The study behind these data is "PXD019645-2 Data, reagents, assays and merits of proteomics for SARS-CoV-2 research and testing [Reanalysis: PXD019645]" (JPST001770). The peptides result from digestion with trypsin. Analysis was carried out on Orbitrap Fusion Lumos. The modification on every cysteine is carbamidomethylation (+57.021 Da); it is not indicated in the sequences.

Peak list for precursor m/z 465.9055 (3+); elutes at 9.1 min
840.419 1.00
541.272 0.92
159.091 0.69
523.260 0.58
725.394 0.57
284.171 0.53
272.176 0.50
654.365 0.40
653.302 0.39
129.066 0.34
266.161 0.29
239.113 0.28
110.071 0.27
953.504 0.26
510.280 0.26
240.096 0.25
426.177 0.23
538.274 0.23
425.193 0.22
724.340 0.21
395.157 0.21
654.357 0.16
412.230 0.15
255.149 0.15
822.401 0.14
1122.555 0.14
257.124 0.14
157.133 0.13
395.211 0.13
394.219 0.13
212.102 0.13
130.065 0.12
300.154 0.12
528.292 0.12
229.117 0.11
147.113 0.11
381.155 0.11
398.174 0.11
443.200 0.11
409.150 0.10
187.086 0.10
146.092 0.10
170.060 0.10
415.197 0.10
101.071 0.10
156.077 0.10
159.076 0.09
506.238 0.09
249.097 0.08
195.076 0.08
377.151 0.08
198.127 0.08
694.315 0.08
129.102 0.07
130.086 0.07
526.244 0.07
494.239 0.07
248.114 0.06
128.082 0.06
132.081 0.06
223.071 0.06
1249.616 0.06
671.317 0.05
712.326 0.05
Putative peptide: QQWIDAIEQHK
Confidence: 0.99
Could also be: n/a
Monoisotopic mass: 1394.6943 Da; Explained intensity: 66%; Cleavages seen: 9 of 10
What each peak is: 101.07 = a1; 110.07 = immonium H; 129.10 = y1-H2O; 130.09 = y1-NH3; 147.11 = y1; 159.09 = immonium W; 229.12 = internal ID; 239.11 = b2-H2O; 240.10 = b2-NH3; 257.12 = b2; 266.16 = y2-H2O; 284.17 = y2; 300.15 = internal IDA; 394.22 = y3-H2O; 412.23 = y3; 415.20 = internal WID; 425.19 = b3-H2O; 426.18 = b3-NH3; 443.20 = b3; 523.26 = y4-H2O; 538.27 = b4-H2O; 541.27 = y4; 653.30 = b5-H2O; 654.36 = y5; 671.32 = b5; 724.34 = b6-H2O; 725.39 = y6; 840.42 = y7; 953.50 = y8; 1122.56 = y9-NH3